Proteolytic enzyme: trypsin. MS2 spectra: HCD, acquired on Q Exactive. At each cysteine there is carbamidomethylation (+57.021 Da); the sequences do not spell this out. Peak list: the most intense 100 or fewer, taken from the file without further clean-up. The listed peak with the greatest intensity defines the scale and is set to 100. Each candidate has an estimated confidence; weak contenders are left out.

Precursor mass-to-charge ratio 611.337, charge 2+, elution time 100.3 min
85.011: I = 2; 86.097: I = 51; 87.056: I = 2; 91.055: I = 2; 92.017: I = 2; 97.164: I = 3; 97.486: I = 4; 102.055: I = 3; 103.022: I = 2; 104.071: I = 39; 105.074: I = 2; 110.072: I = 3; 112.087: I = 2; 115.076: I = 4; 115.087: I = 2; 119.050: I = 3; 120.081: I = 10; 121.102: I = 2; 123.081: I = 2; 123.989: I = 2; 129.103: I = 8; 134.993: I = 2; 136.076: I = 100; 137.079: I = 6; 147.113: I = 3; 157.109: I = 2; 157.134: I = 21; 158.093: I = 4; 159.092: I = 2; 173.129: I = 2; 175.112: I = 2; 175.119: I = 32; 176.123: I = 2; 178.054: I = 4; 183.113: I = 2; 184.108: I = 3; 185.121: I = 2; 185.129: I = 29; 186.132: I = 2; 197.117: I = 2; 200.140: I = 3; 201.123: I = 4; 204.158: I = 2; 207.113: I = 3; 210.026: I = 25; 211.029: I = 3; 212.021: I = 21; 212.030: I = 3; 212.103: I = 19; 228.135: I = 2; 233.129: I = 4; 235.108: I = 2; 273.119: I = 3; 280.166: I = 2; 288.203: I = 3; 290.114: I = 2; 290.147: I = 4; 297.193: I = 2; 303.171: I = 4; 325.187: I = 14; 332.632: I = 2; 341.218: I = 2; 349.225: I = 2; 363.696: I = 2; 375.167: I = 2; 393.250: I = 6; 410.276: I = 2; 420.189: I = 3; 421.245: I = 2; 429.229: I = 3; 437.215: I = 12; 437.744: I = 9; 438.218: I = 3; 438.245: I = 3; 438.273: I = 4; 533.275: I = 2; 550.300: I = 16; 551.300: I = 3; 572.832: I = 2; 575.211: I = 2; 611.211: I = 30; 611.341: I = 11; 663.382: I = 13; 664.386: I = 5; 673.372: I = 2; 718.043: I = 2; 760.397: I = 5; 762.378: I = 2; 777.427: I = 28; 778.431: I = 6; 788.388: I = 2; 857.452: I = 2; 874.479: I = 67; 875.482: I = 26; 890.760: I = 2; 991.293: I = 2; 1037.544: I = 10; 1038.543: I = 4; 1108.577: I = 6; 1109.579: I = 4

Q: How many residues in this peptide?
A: Its length is 10 residues.

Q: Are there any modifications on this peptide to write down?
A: No, none to report.

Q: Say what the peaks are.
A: 136.076 -> immonium Y; 874.479 -> y7; 86.097 -> immonium L/I; 175.119 -> y1; 185.129 -> b2; 777.427 -> y6; 875.482 -> y7 13C; 157.134 -> a2; 212.103 -> internal PN; 550.300 -> y4; 325.187 -> internal PNL; 663.382 -> y5; 437.215 -> y3; 1037.544 -> y8; 120.081 -> immonium F; 437.744 -> y7²⁺; 778.431 -> y6 13C; 137.079 -> immonium Y 13C; 1108.577 -> y9; 760.397 -> y6-NH3; 664.386 -> y5 13C; 1109.579 -> y9 13C; 1038.543 -> y8 13C; 290.147 -> y2; 438.273 -> internal PNLL; 158.093 -> y1-NH3; 207.113 -> internal AY-CO; 429.229 -> y7-NH3²⁺; 184.108 -> internal PN-CO; 438.218 -> y3 13C; 551.300 -> y4 13C; 420.189 -> y3-NH3; 200.140 -> internal NL-CO; 438.245 -> y7²⁺ 13C; 273.119 -> y2-NH3; 186.132 -> b2 13C; 112.087 -> immonium R-NH3; 857.452 -> y7-NH3; 87.056 -> immonium N; 341.218 -> internal NLL; 157.109 -> y1-H2O; 228.135 -> internal NL; 533.275 -> y4-NH3; 176.123 -> y1 13C; 375.167 -> internal YPN; 235.108 -> internal AY

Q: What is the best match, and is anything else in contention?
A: IAYPNLLFDR
Conf.: 99%
Could also be: -

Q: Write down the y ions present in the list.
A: y1, y2, y3, y4, y5, y6, y7, y8 and y9.

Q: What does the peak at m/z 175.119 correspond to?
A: m/z 175.119 represents y1, namely the last residue (R), charge 1+.

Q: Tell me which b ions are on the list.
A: b2.